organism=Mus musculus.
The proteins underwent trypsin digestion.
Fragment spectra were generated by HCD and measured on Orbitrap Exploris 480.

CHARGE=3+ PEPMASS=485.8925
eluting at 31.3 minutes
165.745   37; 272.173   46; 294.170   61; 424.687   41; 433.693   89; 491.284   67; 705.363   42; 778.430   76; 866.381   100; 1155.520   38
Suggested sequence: unassigned